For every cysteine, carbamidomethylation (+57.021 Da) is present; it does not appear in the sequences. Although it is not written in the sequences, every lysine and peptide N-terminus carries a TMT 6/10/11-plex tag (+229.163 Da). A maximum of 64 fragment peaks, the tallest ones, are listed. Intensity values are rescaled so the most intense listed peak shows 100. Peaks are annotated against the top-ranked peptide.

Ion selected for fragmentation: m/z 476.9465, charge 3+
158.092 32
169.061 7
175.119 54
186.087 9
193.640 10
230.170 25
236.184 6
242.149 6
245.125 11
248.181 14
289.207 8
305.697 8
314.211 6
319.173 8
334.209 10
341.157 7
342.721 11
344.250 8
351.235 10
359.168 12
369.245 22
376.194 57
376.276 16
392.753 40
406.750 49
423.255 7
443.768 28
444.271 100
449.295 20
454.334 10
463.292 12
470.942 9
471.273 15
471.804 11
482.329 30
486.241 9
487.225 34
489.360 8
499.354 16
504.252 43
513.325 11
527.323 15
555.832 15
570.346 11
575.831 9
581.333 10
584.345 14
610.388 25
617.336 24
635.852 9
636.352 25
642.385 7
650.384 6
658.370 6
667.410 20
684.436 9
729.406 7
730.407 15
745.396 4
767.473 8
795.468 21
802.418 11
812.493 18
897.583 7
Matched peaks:
y1+	175.119
y3+	319.173
y4+	376.194
y5+	504.252
y6+	617.336
y7+	745.396
y8+	802.418
b1++	193.640
b2+	499.354
b3++	314.211
b4+	684.436
b4++	342.721
b5+	812.493
b5++	406.750
b6++	463.292
b7++	527.323
b8++	555.832
b9++	584.345
y1-NH3+	158.092
y2-NH3+	245.125
y4-NH3+	359.168
y5-H2O+	486.241
y5-NH3+	487.225
b2-NH3+	482.329
b3-NH3+	610.388
b3-NH3++	305.697
b4-NH3+	667.410
b4-NH3++	334.209
b5-NH3+	795.468
b9-NH3++	575.831
parent-H2O+++	470.942
parent-NH3+++	471.273
QG internal	186.087
LQ internal	242.149
whole tag	230.170
Match: RLQGQLQGGSR
How sure: 99%
Modified residues: only the fixed ones
Formula: C56[13C]4H106N21[15N]O18
Calculated mass: 1427.8160 Da
Mass error: +1.2 ppm
Protein's organism: Homo sapiens
Observed mass: 1427.818 Da

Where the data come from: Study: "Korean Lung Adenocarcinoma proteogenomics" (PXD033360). Species: Homo sapiens. Sample details: material: lung tissue; clinical group: never-smoker lung adenocarcinoma without EGFR or ALK alteration; extract: tryptic peptides, high-pH reversed-phase fraction, global proteome; fraction: 19. Digestion: trypsin. The measurements used Q Exactive as the mass spectrometer and HCD for fragmentation.